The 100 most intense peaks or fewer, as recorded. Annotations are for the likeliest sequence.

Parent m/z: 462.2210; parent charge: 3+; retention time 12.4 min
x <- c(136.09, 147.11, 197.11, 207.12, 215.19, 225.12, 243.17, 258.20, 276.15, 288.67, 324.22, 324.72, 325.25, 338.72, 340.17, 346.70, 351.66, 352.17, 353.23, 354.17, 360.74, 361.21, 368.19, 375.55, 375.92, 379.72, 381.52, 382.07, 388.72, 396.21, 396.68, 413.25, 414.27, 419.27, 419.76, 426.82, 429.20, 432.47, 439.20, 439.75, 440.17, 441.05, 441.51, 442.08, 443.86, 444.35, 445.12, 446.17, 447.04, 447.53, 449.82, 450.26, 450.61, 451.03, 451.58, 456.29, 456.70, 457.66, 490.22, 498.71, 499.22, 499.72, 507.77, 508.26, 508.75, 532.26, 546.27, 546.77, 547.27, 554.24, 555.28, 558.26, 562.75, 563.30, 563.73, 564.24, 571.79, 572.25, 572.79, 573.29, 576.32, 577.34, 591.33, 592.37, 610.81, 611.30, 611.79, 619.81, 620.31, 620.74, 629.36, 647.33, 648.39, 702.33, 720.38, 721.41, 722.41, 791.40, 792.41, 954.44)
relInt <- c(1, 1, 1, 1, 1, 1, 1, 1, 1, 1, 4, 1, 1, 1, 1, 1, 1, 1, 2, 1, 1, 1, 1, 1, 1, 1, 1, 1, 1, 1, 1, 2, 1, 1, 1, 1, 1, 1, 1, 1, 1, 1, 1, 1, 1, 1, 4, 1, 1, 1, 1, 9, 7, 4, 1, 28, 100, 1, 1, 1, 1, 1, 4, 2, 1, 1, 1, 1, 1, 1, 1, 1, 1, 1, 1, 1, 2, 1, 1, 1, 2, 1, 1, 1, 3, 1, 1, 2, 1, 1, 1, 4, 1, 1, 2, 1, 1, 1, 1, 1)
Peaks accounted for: 576.32 y4, 647.33 y5 +A, 324.22 y5++, 507.77 y8++ +HTE, 571.79 y9++ +Q, 720.38 b6-H2O, 610.81 b10-H2O++, 456.29 precursor-H2O+++, 577.34 y4 isotope, 648.39 y5 isotope, 721.41 b6-H2O isotope
Sequence: ELQHTEAYHEK [near certain]
Mods: none
Calculated monoisotopic mass: 1383.6419 Da
Intensity explained: 23%
Bonds covered: 4 of 10
Protein: Galactose-1-phosphate uridylyltransferase (Blon_2063, B7GUI1)
Protein positions: 247-257
Protein's organism: Bifidobacterium longum
Residues whose order the peaks leave open: E1-L2, H4-E6, Y8-K11

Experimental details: The study covers Bifidobacterium longum subsp. infantis and Bifidobacterium longum subsp. infantis ATCC 15697 = JCM 1222 = DSM 20088. Sample conditions: strain: ATCC 15697 (UMA 272); material: cells; medium: modified MRS with L-cysteine 0.03% only; time: mid-exponential phase. The peptides come from proteins digested with trypsin. These spectra were measured on Orbitrap Fusion. Low-resolution MS/MS; allow 0.5 m/z on fragment masses.